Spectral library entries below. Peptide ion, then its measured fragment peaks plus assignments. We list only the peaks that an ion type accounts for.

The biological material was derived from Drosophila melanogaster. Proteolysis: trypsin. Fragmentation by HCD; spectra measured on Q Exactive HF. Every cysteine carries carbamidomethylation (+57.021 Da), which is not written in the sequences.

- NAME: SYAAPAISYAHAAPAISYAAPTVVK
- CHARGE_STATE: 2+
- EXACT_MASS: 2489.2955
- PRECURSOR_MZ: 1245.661
m/z (Th)	abundance %	Annotation
181.097	14	internal PT-H2O
199.108	13	internal PT
223.107	14	a(2)
246.181	14	y(2)
251.102	20	b(2)
280.166	19	internal PTV-H2O
282.181	15	internal PAI
298.174	19	internal PTV
322.139	52	b(3)
393.177	28	b(4)
397.242	13	internal PTVV
543.258	12	b(6)-H2O
543.350	100	y(5)
561.268	7	b(6)
603.315	15	internal PAISYA
614.388	26	y(6)
674.351	25	b(7)
685.435	10	y(7)
924.441	5	b(9)
935.523	22	y(9)
995.478	6	b(10)
1049.575	25	y(21)^2
1050.074	38	y(21)^2+i
1104.547	5	a(11)
1132.531	21	b(11)
1203.585	41	b(12)
1216.695	86	y(12)
1274.619	79	b(13)
1287.729	57	y(13)
1358.767	45	y(14)
1495.830	47	y(15)
1555.790	28	b(16)
1566.881	23	y(16)
1729.921	13	y(17)
1805.865	6	b(18)
1816.963	28	y(18)
1876.899	13	b(19)
1947.970	36	b(20)
2098.125	12	y(21)
Confidence: 99%

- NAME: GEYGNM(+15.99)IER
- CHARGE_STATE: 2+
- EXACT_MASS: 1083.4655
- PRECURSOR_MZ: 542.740
m/z (Th)	abundance %	Annotation
84.045	9	immonium E-H2O
86.097	72	immonium L/I
102.055	11	immonium E
136.076	100	immonium Y
159.077	32	a(2)
175.119	32	y(1)
187.071	22	b(2)
304.162	13	y(2)
417.246	13	y(3)
449.708	5	y(7)^2
500.283	4	y(4)-CH4SO
564.282	5	y(4)
671.350	36	y(6)-CH4SO
678.325	5	y(5)
718.313	3	y(6)-NH3
735.348	35	y(6)
834.409	20	y(7)-CH4SO
898.408	15	y(7)
Confidence: 99%

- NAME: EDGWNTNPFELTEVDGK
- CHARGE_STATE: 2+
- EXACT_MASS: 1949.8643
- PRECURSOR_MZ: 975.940
m/z (Th)	abundance %	Annotation
147.112	4	y(1)
159.092	38	immonium W
204.134	29	y(2)
216.097	12	internal NT
227.067	5	b(2)-H2O
244.109	7	internal GW
302.098	11	b(3)
319.161	38	y(3)
358.150	4	internal GWN
374.171	14	internal PFE
418.229	21	y(4)
470.166	17	b(4)-H2O
487.253	7	internal PFEL
529.263	5	y(5)-H2O
547.272	16	y(5)
584.205	4	b(5)-H2O
648.319	26	y(6)
685.249	10	b(6)-H2O
717.346	12	internal PFELTE
761.399	26	y(7)
800.290	4	b(7)-NH3
890.441	15	y(8)
1037.522	7	y(9)
1116.550	7	y(10)-H2O
1134.570	100	y(10)
1248.611	21	y(11)
1349.662	20	y(12)
1446.680	6	y(13)-NH3
1463.695	14	y(13)
Confidence: 99%

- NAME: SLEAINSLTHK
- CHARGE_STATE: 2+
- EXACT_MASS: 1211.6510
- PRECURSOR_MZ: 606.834
m/z (Th)	abundance %	Annotation
84.081	30	immonium K-NH3
86.097	66	immonium L/I
102.055	5	immonium E
110.072	23	immonium H
129.103	38	y(1)-H2O
130.086	6	y(1)-NH3
147.114	22	y(1)
173.129	100	a(2)
185.128	4	internal AI
187.146	4	internal LT-CO
201.088	4	internal EA
201.123	50	b(2)
215.139	6	internal LT
284.172	15	y(2)
330.166	15	b(3)
385.217	5	y(3)
401.204	6	b(4)
554.307	4	y(10)-H2O^2
585.336	6	y(5)
598.327	6	precursor-NH3^2
699.382	25	y(6)
812.458	17	y(7)
883.495	24	y(8)
994.530	4	y(9)-H2O
1012.545	19	y(9)
Confidence: 99%

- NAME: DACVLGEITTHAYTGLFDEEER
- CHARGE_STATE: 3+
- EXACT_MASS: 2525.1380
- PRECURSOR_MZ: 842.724
m/z (Th)	abundance %	Annotation
175.119	29	y(1)
187.072	18	b(2)
232.112	30	internal CV-CO
260.106	16	internal CV
270.180	7	internal VLG
300.155	14	internal LGE
347.102	100	b(3)
562.245	32	y(4)
677.277	16	y(5)
824.349	34	y(6)
984.451	73	y(17)^2
994.442	41	y(8)
1041.007	59	y(18)^2
1090.544	11	y(19)^2
1095.485	44	y(9)
1258.567	61	y(10)
1329.580	71	y(11)
1466.643	36	y(12)
1567.701	10	y(13)
Confidence: 99%